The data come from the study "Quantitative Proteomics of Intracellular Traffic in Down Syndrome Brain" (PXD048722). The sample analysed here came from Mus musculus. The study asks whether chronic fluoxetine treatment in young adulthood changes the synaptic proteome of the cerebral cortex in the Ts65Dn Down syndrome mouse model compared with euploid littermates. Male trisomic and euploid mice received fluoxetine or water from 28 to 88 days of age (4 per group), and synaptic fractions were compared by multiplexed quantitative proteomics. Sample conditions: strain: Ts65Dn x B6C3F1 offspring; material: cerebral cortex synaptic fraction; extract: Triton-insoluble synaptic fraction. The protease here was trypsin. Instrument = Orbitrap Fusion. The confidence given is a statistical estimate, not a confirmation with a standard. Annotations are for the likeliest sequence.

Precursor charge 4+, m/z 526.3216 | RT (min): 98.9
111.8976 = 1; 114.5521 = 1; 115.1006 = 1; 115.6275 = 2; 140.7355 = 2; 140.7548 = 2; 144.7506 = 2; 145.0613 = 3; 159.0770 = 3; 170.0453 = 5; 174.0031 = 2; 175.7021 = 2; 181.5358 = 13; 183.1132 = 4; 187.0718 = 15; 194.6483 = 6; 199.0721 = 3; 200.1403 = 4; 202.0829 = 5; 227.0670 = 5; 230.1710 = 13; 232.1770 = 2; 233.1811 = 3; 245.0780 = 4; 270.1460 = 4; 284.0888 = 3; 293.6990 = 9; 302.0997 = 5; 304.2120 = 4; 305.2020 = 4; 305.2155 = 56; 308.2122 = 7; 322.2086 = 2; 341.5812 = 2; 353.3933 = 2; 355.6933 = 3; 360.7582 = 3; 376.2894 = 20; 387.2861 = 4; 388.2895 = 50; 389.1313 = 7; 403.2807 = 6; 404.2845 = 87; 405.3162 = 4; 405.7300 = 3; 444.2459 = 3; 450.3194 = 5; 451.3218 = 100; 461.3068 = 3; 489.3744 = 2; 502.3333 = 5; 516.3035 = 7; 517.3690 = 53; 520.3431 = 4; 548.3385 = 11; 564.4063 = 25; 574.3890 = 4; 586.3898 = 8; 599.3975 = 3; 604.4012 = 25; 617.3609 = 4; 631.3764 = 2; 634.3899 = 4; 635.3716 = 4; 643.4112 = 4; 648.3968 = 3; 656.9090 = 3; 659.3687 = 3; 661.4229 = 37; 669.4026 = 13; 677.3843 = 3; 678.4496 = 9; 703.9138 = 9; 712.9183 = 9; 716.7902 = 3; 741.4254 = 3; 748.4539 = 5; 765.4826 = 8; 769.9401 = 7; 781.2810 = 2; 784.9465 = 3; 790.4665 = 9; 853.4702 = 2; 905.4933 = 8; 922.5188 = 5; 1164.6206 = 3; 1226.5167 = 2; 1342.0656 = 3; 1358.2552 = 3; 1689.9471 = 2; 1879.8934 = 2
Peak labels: 145.0613 internal SG, 159.0770 internal GE-CO, 187.0718 internal GE, 202.0829 internal SN, 227.0670 internal ED-H2O, 245.0780 internal ED, 284.0888 internal GED-H2O, 302.0997 internal GED, 305.2155 whole tag, 376.2894 a1+, 389.1313 internal SGED, 404.2845 b1+, 451.3218 y1+, 489.3744 a2+, 502.3333 internal K[TMTpro]S-H2O, 517.3690 b2+, 520.3431 internal K[TMTpro]S, 548.3385 internal DK[TMTpro], 564.4063 y2+, 586.3898 b3-H2O+, 599.3975 y5++, 604.4012 b3+, 617.3609 internal DK[TMTpro]S-H2O, 634.3899 internal K[TMTpro]SN, 635.3716 internal DK[TMTpro]S, 643.4112 b4-H2O+, 648.3968 y6-NH3++, 656.9090 y6++, 659.3687 internal EDK[TMTpro]-H2O, 661.4229 b4+, 669.4026 b7++, 677.3843 internal EDK[TMTpro], 678.4496 y3+, 703.9138 b8-H2O++, 712.9183 b8++, 741.4254 y8-NH3++, 748.4539 y4-NH3+, 765.4826 y4+, 769.9401 b9++, 784.9465 y9-NH3++, 790.4665 b5+, 905.4933 b6+
Rank 1: [TMTpro]-VLSGEDK[TMTpro]SNIK[TMTpro], 0.99
Formula: C74[13C]21H163N17[15N]6O28
Share of listed intensity explained: 73%
Bonds covered: 10 of 10
Neutral mass: 2101.257 Da